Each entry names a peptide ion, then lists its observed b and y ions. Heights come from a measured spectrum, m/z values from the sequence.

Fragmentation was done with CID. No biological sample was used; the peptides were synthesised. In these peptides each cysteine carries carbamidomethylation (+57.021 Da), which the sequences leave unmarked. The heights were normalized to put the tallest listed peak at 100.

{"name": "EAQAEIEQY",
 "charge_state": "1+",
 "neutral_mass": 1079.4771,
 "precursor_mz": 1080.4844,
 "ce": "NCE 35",
 "data": [[899.411,100,"b8"],[642.309,64,"b6"],[771.352,62,"b7"],[529.225,22,"b5"],[752.346,11,"y6"],[880.405,9,"y7"],[681.309,8,"y5"],[552.266,7,"y4"],[329.146,4,"b3"],[400.183,3,"b4"],[439.182,2,"y3"],[951.442,1,"y8"],[310.140,1,"y2"]]}

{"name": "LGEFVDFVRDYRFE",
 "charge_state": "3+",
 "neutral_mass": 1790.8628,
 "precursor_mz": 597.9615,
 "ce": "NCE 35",
 "data": [[532.282,100,"b9++"],[746.865,59,"y11++"],[811.386,41,"y12++"],[673.330,38,"y10++"],[546.292,36,"b5"],[839.897,34,"y13++"],[822.912,19,"b13++"],[566.283,14,"y8++"],[623.796,14,"y9++"],[451.230,12,"y3"],[1063.557,11,"b9"],[447.224,9,"b4"],[295.129,7,"y2"],[443.214,7,"y6++"],[492.749,7,"y7++"],[749.378,7,"b12++"],[661.319,7,"b6"],[729.320,6,"y5"],[300.155,6,"b3"],[614.293,5,"y4"],[671.327,3,"b11++"],[365.164,2,"y5++"],[907.456,2,"b8"],[226.119,2,"y3++"],[808.388,1,"b7"],[885.421,1,"y6"],[171.113,1,"b2"],[1345.654,1,"y10"]]}

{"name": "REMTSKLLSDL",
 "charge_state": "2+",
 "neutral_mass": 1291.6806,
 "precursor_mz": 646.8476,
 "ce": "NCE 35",
 "data": [[581.300,100,"b10++"],[846.450,27,"b7"],[733.366,21,"b6"],[959.534,20,"b8"],[480.271,15,"b8++"],[523.787,9,"b9++"],[605.271,9,"b5"],[518.239,9,"b4"],[447.245,7,"y4"],[417.191,6,"b3"],[560.329,5,"y5"],[423.729,5,"b7++"],[247.129,4,"y2"],[286.151,4,"b2"],[334.161,3,"y3"],[568.797,3,"y10++"],[775.456,2,"y7"],[688.424,2,"y6"],[367.187,2,"b6++"],[1136.587,2,"y10"],[1046.566,1,"b9"],[1161.593,1,"b10"],[876.504,1,"y8"],[1007.544,1,"y9"],[388.232,1,"y7++"],[303.139,1,"b5++"],[504.276,1,"y9++"],[438.755,1,"y8++"],[344.716,1,"y6++"]]}